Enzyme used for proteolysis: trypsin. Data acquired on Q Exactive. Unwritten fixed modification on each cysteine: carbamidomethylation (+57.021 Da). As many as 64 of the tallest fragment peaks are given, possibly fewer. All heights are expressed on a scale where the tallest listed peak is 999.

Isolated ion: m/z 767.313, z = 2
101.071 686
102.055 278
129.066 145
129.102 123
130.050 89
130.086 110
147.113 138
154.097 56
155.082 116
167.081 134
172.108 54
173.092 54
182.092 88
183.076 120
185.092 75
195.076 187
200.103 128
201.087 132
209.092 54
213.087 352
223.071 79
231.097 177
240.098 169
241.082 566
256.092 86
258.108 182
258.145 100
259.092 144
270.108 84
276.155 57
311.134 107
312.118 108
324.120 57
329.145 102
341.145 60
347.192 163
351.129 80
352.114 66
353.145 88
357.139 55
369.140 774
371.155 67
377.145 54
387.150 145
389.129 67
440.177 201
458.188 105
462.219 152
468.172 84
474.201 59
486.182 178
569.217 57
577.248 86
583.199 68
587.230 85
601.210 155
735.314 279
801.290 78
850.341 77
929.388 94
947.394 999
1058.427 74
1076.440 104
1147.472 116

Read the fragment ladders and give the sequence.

The precursor sits at m/z 767.313 with charge 2+, so the neutral mass is 1532.611 Da.

Starting from water plus a proton (19.018), the y series reads from the C-terminus:
y1 147.113: +128.095 = K
y2 276.155: +129.042 = E
y3 347.192: +71.037 = A
y4 462.219: +115.027 = D
y5 577.248: +115.029 = D
y7 735.314: +158.066 = a gap (could be A + S, or G + T, in either order)
y8 850.341: +115.027 = D
y9 947.394: +97.053 = P
y10 1076.440: +129.046 = E
y11 1147.472: +71.032 = A
The last y ion falls 386.15 short of MH+, which corresponds to a gap, left open

The b-ion series, read from the N-terminus, with a start of 1.007 (one proton):
b2 259.092: +258.085 = tentatively E + E
b3 387.150: +128.058 = Q
b4 458.188: +71.038 = A
b5 587.230: +129.042 = E

The steps fix <258.085>QAEPD<158.066>DDAEK, where a mass stands for residues that they leave open.

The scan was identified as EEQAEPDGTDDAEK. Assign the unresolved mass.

EE accounts for the 258.085 gap (calc. 258.085).
GT accounts for the 158.066 gap (calc. 158.069).
Whole peptide: calculated 1532.611 Da, measured 1532.611.

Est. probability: 99%
Identified fragments: 947.394 y9 | 369.140 b3-H2O | 101.071 imm(Q) | 241.082 b2-H2O | 213.087 internal-PD | 735.314 y7 | 102.055 a1 | 440.177 b4-H2O | 258.108 internal-EQ | 486.182 internal-PDGTD | 231.097 a2 | 240.098 internal-EQ-H2O | 347.192 y3 | 601.210 internal-PDGTDD | 462.219 y4 | 387.150 b3 | 259.092 b2 | 147.113 y1 | 201.087 internal-AE | 200.103 internal-QA | 129.102 y1-H2O | 183.076 internal-AE-H2O | 1147.472 y11 | 130.086 y1-NH3 | 311.134 internal-EQA-H2O | 458.188 b4 | 1076.440 y10 | 329.145 internal-EQA | 258.145 y2-H2O | 929.388 y9-H2O | 577.248 y5 | 587.230 b5 | 270.108 internal-PDG | 850.341 y8 | 185.092 internal-PD-CO | 1058.427 y10-H2O | 389.129 internal-DGTD | 371.155 internal-PDGT | 474.201 y9++ | 276.155 y2 | 569.217 b5-H2O | 173.092 internal-AE-CO | 172.108 internal-QA-CO